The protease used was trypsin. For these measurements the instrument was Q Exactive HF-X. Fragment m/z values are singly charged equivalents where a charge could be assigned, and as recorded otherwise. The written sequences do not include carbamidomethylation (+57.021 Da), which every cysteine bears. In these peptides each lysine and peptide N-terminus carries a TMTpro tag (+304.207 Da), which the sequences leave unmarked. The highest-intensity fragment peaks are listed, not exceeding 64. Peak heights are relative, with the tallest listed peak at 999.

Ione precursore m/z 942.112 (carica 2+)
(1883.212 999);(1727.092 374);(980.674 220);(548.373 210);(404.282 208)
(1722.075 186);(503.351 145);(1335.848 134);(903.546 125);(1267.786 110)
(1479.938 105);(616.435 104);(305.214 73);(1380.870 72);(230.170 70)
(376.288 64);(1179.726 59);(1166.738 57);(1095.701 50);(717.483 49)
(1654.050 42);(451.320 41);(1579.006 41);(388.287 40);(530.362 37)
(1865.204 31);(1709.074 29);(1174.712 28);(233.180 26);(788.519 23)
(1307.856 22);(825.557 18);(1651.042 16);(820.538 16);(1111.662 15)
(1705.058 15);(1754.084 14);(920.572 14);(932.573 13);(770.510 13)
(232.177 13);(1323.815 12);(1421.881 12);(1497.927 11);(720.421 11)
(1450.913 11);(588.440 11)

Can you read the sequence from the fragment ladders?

For precursor m/z 942.112 and charge 2+: neutral mass 1882.209 Da.

y ladder, read from the C-terminal end, beginning with water plus a proton (19.018):
y1 451.320: +432.302 = K(+304.21)
y2 548.373: +97.053 = P
y3 980.674: +432.301 = K(+304.21)
y4 1095.701: +115.027 = D
y5 1166.738: +71.037 = A
y6 1267.786: +101.048 = T
y7 1380.870: +113.084 = L/I
y8 1479.938: +99.068 = V
From the last y ion up to MH+: 403.28 = V with the terminal +304.21

b series, read from the N-terminus, starting from a proton (1.007):
b1 404.282: +403.275 = V with the terminal +304.21
b2 503.351: +99.069 = V
b3 616.435: +113.084 = L/I
b4 717.483: +101.048 = T
b5 788.519: +71.036 = A
b6 903.546: +115.027 = D
b7 1335.848: +432.302 = K(+304.21)
How far from the last b ion to MH+ minus water? 529.36 = a gap consistent with K(+304.21) + P

The matched peptide reads VVITADKPK and has a calculated mass of 1882.207 Da. These steps cannot tell L from I.

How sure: firm, 99%
Assignments:
* 305.214 = whole tag
* 376.288 = a1
* 404.282 = b1
* 451.320 = y1
* 503.351 = b2
* 530.362 = y2-18
* 548.373 = y2
* 588.440 = a3
* 616.435 = b3
* 717.483 = b4
* 720.421 = TADK internal
* 770.510 = b5-18
* 788.519 = b5
* 903.546 = b6
* 980.674 = y3
* 1095.701 = y4
* 1166.738 = y5
* 1267.786 = y6
* 1307.856 = a7
* 1335.848 = b7
* 1380.870 = y7
* 1479.938 = y8
* 1883.212 = precursor